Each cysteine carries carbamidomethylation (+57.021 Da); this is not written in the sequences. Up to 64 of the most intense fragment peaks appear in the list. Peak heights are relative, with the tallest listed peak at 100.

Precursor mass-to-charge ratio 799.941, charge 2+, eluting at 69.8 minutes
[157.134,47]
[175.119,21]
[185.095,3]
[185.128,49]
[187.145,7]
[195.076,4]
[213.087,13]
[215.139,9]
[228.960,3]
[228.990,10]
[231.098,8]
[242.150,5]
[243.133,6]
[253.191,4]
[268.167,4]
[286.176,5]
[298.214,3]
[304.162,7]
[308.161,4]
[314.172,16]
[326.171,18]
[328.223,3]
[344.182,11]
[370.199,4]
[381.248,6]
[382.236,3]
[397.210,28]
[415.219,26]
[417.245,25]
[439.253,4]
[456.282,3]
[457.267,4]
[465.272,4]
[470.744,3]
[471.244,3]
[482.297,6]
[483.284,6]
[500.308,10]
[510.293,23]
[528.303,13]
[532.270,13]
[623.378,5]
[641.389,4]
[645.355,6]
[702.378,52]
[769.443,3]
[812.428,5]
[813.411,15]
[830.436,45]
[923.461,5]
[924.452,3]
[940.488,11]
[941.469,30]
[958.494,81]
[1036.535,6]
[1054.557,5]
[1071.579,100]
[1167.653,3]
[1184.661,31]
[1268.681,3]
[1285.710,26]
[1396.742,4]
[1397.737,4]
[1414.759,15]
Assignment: unidentified
Neutral mass: 1597.867 Da

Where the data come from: Experimental condition: organism: Metallosphaera javensis and Candidatus Micrarchaeota ARM-1; material: whole cells; treatment: co-culture with symbiont ARM-1. Digestion: trypsin. The mass spectrometer used was Orbitrap Exploris 480, with HCD as the fragmentation method.